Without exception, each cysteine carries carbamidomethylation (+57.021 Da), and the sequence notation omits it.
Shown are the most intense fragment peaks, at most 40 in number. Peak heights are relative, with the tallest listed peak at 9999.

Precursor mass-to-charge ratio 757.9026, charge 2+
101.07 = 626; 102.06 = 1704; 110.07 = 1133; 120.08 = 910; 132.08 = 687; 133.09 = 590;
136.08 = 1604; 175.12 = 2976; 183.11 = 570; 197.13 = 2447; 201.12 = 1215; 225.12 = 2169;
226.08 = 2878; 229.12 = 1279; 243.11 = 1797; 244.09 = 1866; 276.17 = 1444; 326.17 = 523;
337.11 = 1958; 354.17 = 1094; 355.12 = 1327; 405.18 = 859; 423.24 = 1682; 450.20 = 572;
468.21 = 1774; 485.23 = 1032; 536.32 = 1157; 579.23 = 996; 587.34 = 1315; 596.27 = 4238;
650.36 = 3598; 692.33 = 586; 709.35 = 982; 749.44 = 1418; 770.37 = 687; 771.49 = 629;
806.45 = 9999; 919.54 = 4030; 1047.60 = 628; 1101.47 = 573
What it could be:
#1 [-17.0265]-QLENQLGVNLFTR 99%
Mods: cyclisation to pyroglutamate on the N-terminus | Calculated mass: 1513.7889 Da | Explained intensity: 76% | Bond coverage: 10 of 12 | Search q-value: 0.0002 | Measured neutral mass: 1513.791 Da | Stretches of unproven order: Q1-L2, E3-N4
Matched peaks: {"101.07": "imm. Q", "102.06": "imm. E", "120.08": "imm. F", "175.12": "y1", "197.13": "a2", "225.12": "b2", "226.08": "int(EN-H2O)", "243.11": "int(NQ)", "244.09": "int(EN)", "276.17": "y2", "326.17": "a3", "423.24": "y3", "450.20": "b4-H2O", "468.21": "b4", "485.23": "int(LENQ)", "536.32": "y4", "596.27": "b5", "650.36": "y5", "692.33": "b6-NH3", "709.35": "b6", "749.44": "y6", "806.45": "y7", "919.54": "y8", "1047.60": "y9"}

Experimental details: Protein cleavage by trypsin. Setup: Q Exactive HF, HCD.